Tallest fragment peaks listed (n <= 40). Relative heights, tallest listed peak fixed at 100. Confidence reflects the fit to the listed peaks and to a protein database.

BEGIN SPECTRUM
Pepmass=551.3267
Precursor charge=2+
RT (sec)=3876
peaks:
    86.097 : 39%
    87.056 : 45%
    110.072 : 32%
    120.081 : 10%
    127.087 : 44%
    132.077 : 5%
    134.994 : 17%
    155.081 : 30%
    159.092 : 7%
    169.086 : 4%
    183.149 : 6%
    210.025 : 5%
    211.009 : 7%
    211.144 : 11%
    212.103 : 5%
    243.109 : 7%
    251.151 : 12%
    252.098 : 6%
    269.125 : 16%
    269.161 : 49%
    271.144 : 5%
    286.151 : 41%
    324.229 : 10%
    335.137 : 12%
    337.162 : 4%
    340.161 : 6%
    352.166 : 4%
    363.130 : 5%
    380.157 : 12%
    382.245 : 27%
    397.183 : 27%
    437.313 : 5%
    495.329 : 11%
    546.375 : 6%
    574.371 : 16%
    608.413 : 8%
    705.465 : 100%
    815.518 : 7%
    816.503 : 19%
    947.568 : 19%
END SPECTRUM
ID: GPNQPLILHL 99%
Modifications: none; Molecular formula: C51H84N14O13; Calculated monoisotopic mass: 1100.6342 Da; Error: +4.2 ppm; Backbone bonds with an ion: 7 of 9; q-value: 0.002; Protein match: Malate dehydrogenase (GEV33_011357, A0A8J6H445); Protein's organism: Tenebrio molitor; Neutral mass: 1100.639 Da; Residues whose order the peaks leave open: G1-P2, H9-L10
Annotation:
y2+: 269.16
y3+: 382.25
y4+: 495.33
y5+: 608.41
y6+: 705.47
y8+: 947.57
b2+: 155.08
b3+: 269.13
b4+: 397.18
y2-H2O+: 251.15
y7-NH3+: 816.50
b3-NH3+: 252.10
b4-NH3+: 380.16
a2+: 127.09
PL-CO internal: 183.15
PL internal: 211.14
PN internal: 212.10
NQ internal: 243.11
PLI internal: 324.23
PNQ internal: 340.16
PLIL internal: 437.31
PLILH internal: 574.37
L/I immonium: 86.10
N immonium: 87.06
H immonium: 110.07

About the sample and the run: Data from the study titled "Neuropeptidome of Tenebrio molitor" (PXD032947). The biological material was derived from Tenebrio molitor. No protease step here; the peptides were measured undigested. Instrument | Q Exactive.